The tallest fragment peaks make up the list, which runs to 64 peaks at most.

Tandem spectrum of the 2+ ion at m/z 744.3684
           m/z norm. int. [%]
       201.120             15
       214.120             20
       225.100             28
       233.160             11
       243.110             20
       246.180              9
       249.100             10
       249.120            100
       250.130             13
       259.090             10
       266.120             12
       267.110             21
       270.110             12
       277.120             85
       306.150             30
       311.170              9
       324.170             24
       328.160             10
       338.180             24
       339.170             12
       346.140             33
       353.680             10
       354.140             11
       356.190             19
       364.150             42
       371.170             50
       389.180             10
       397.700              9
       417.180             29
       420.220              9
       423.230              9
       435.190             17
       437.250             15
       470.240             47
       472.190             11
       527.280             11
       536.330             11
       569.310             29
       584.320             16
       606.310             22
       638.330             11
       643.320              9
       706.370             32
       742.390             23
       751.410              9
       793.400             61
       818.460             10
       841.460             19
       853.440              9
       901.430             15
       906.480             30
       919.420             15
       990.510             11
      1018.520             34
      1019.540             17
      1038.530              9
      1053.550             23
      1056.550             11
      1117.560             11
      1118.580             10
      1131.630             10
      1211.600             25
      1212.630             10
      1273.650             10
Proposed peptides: {"FESAFLSHVVSQH": "confident, 99%"}
Modified residues: none | Elemental formula: C68H98N18O20 | Mass error: +1.2 ppm | Share of listed intensity explained: 60% | Backbone bonds with an ion: 9 of 12 | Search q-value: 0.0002 | Measured neutral mass: 1486.722 Da | Residues the ladder does not order: F1-E2, S11-H13
Labelled peaks: 249.120 = a2; 277.120 = b2; 793.400 = y7; 371.170 = y3; 470.240 = y4; 364.150 = b3; 346.140 = b3-18; 706.370 = y6; 906.480 = y8; 417.180 = b4-18; 569.310 = y5; 225.100 = int(SH); 1211.600 = y11; 324.170 = int(SHV); 1053.550 = y9; 606.310 = y11^2+; 267.110 = y2-17; 435.190 = b4; 901.430 = b8-18; 919.420 = b8; 437.250 = int(LSHV); 1117.560 = b10; 527.280 = y9^2+; 354.140 = y3-17; 353.680 = y6^2+

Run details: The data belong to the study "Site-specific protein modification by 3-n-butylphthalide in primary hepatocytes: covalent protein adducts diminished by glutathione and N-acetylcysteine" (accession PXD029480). The origin of the sample is Rattus norvegicus. The study compares the hepatotoxicity of 3-n-butylphthalide and its major metabolites in primary human and rat hepatocytes, and maps covalent protein adducts formed by the reactive metabolite 3-OH-NBP. It also tests whether glutathione or N-acetylcysteine reduces these adducts. The single deposited run appears to be a control sample from rat hepatocytes. Primary rat hepatocyte proteins digested and analysed by LC-MS/MS on a Q Exactive HF-X to identify 3-OH-NBP-modified Cys, Lys and Ser sites. Digestion was done with trypsin. The peptides were measured on Q Exactive HF-X.